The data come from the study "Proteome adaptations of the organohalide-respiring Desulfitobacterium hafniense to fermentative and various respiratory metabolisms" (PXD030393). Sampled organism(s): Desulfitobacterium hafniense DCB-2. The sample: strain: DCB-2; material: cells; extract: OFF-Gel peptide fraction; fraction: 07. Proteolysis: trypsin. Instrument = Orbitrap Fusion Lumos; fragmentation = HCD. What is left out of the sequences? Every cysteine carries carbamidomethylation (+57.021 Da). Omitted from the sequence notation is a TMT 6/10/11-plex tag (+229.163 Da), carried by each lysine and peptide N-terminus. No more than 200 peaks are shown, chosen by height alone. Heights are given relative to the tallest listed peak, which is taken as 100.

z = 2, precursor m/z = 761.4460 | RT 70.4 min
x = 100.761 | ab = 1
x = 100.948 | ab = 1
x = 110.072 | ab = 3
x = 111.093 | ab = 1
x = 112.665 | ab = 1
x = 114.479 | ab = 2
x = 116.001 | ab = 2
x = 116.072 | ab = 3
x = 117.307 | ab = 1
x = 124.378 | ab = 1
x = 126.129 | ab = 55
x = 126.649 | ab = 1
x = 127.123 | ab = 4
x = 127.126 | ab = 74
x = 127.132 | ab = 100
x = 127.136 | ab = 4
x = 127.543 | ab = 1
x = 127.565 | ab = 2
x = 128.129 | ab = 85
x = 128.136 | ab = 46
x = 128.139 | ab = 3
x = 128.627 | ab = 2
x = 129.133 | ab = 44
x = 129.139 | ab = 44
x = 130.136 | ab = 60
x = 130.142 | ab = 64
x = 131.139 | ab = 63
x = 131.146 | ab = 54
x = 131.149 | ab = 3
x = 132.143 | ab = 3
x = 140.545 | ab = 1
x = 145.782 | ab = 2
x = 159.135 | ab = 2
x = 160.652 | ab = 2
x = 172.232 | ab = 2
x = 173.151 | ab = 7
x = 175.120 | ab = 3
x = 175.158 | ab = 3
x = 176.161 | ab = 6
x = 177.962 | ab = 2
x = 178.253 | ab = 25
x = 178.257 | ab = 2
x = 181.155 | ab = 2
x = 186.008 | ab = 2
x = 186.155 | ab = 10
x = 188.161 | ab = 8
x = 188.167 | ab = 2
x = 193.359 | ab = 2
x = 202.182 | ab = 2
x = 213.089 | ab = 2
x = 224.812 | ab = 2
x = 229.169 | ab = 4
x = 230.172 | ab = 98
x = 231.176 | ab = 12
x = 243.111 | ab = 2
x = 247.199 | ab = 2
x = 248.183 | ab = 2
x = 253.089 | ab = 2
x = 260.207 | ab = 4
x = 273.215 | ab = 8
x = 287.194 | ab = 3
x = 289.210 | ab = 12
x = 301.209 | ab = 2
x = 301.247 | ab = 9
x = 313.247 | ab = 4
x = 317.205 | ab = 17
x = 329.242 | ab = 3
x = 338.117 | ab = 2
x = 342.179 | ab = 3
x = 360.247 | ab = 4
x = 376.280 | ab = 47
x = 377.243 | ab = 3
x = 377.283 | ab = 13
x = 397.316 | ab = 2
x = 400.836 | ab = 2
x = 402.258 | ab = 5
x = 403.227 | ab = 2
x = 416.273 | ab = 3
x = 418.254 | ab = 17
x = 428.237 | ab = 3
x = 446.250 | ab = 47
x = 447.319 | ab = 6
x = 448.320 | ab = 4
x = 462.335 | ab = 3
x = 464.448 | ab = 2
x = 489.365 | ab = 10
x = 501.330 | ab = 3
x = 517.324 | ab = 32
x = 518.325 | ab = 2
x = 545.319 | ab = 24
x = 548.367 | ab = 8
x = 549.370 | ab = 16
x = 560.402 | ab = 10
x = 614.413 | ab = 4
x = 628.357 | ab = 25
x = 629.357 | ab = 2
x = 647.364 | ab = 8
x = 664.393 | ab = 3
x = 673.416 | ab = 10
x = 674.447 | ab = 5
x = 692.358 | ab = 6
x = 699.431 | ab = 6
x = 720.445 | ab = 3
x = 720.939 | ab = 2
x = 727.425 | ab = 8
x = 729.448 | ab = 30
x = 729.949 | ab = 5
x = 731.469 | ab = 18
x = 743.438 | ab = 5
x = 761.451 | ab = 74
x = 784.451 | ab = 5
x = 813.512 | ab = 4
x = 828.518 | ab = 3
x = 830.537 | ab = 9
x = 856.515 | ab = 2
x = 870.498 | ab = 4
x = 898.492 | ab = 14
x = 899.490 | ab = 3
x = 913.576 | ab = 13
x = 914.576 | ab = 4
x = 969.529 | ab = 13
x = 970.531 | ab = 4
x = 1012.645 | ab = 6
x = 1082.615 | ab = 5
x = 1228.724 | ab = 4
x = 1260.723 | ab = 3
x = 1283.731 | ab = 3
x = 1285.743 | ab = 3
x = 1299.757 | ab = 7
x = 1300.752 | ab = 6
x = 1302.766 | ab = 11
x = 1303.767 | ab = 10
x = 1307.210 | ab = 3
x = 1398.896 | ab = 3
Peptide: SQ(+0.98)VM(+15.99)VGNAIK
P(correct): 99%
Formula: C60[13C]8H118N14[15N]2O20S; Bonds covered: 9 of 9; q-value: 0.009; Protein: Aldehyde oxidase and xanthine dehydrogenase molybdopterin binding (Dhaf_3146, B8G1B6); Protein positions: 700-709; Residues whose order the peaks leave open: none
Annotation: 126.129 reporter; 127.123 reporter; 127.126 reporter; 127.132 reporter; 127.136 reporter; 128.129 reporter; 128.136 reporter; 128.139 reporter; 129.133 reporter; 129.139 reporter; 130.136 reporter; 130.142 reporter; 131.139 reporter; 131.146 reporter; 131.149 reporter; 132.143 reporter iso1; 230.172 intact tag; 231.176 intact tag iso1; 243.111 internal GNA; 289.210 a1; 317.205 b1; 342.179 internal VGNA; 376.280 y1; 377.283 y1 iso1; 418.254 a2; 428.237 b2-H2O; 446.250 b2; 489.365 y2; 517.324 a3; 518.325 a3 iso1; 545.319 b3; 560.402 y3; 628.357 b4-CH4SO; 629.357 b4-CH4SO iso1; 674.447 y4; 692.358 b4; 727.425 b5-CH4SO; 729.448 precursor-CH4SO^2; 729.949 precursor-CH4SO^2 iso1; 731.469 y5; 761.451 precursor^2; 784.451 b6-CH4SO; 813.512 y6-NH3; 830.537 y6; 898.492 b7-CH4SO; 899.490 b7-CH4SO iso1; 913.576 y7-CH4SO; 914.576 y7-CH4SO iso1; 969.529 b8-CH4SO; 970.531 b8-CH4SO iso1; 1012.645 y8-CH4SO; 1082.615 b9-CH4SO